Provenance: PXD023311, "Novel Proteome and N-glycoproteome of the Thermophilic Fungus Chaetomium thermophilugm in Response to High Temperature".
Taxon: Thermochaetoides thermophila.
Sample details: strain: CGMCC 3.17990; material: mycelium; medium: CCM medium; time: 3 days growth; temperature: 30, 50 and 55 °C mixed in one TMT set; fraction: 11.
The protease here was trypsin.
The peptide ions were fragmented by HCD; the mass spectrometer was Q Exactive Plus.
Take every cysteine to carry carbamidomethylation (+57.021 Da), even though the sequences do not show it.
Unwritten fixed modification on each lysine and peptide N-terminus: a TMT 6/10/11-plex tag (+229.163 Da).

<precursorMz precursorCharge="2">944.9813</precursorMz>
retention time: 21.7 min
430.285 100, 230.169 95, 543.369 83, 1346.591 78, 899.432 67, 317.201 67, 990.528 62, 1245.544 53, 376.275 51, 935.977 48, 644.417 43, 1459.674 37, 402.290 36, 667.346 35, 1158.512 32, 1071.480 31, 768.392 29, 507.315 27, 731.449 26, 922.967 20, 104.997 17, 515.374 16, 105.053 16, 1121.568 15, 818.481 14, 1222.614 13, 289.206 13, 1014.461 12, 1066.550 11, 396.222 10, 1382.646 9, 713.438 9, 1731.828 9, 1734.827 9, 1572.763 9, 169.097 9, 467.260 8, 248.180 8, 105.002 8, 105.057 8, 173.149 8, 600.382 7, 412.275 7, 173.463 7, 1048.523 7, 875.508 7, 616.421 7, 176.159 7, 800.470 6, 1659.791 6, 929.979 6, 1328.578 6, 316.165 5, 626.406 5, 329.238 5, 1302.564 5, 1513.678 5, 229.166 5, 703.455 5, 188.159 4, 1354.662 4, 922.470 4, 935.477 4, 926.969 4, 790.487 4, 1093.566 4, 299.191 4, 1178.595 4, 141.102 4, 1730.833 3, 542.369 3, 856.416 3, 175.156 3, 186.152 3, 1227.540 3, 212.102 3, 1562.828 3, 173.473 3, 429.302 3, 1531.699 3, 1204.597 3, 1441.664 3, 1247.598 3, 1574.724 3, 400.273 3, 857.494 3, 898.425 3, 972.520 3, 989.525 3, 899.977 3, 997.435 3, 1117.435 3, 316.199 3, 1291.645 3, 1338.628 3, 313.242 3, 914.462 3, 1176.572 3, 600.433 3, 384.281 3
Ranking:
#1 SIITSSGDMTCMK (confidence 0.99)
Modified residues: only the fixed ones
Molecular formula: C72[13C]8H139N17[15N]2O26S3
Theoretical neutral mass: 1887.9510 Da
Intensity explained: 79%
Bonds covered: 12 of 12
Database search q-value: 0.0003
Source protein: G protein beta subunit-like protein (CTHT_0026600, G0S6L1)
Position in protein: 173-185
Taxon: Chaetomium thermophilum
Measured neutral mass: 1887.948 Da
Residues the ladder does not order: none
Annotated peaks: 430.29 b2, 230.17 cleaved tag, 543.37 b3, 1346.59 y10, 899.43 y5, 317.20 b1, 990.53 b8, 1245.54 y9, 376.28 y1, 935.98 precursor-H2O 2+, 644.42 b4, 1459.67 y11, 402.29 a2, 667.35 y3, 1158.51 y8, 1071.48 y7, 768.39 y4, 507.32 y2, 731.45 b5, 515.37 a3, 1121.57 b9, 818.48 b6, 1222.61 b10, 289.21 a1, 1014.46 y6, 1382.65 b11, 713.44 b5-H2O, 1572.76 y12, 412.28 b2-H2O, 875.51 b7, 616.42 a4, 800.47 b6-H2O, 1328.58 y10-H2O, 626.41 b4-H2O, 1513.68 b12, 703.46 a5, 790.49 a6, 1093.57 a9, 1227.54 y9-H2O, 1204.60 b10-H2O, 1441.66 y11-H2O, 857.49 b7-H2O, 972.52 b8-H2O, 997.44 y6-NH3